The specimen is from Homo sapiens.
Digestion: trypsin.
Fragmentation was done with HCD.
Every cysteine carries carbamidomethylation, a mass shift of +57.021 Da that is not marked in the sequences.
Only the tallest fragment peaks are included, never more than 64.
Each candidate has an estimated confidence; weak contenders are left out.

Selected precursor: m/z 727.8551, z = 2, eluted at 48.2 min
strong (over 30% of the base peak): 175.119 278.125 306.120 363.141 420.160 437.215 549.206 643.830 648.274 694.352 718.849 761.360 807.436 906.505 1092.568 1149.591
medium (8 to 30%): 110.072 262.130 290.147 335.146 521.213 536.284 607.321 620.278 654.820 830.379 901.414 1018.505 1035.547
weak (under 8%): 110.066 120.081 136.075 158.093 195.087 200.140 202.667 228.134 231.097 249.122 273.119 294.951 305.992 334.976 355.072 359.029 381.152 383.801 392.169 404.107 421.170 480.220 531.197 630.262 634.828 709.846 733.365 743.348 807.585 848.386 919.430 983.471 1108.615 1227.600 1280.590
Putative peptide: [-17.0265]-QGHGGEVISAVFDR
Confidence: firm
Molecular formula: C63H95N19O21; Precursor mass error: +0.5 ppm; Explained intensity: 94%; Bonds covered: 12 of 13; Source protein: Polycomb protein SCMH1 (SCMH1, Q96GD3); Location: 417-430; Species: Homo sapiens
Peaks accounted for: 175.119 (y1); 290.147 (y2); 437.215 (y3); 536.284 (y4); 607.321 (y5); 694.352 (y6); 807.436 (y7); 906.505 (y8); 1035.547 (y9); 1092.568 (y10); 1149.591 (y11); 643.830 (y12²⁺); 306.120 (b3); 363.141 (b4); 420.160 (b5); 549.206 (b6); 648.274 (b7); 761.360 (b8); 848.386 (b9); 919.430 (b10); 1018.505 (b11); 1280.590 (b13); 158.093 (y1-NH3); 273.119 (y2-NH3); 634.828 (y12-H2O²⁺); 531.197 (b6-H2O); 630.262 (b7-H2O); 743.348 (b8-H2O); 830.379 (b9-H2O); 901.414 (b10-H2O); 278.125 (a3); 335.146 (a4); 392.169 (a5); 521.213 (a6); 620.278 (a7); 733.365 (a8); 718.849 (precursor-H2O²⁺); 195.087 (int GH); 381.152 (int HGGE); 110.072 (H immonium); 120.081 (F immonium)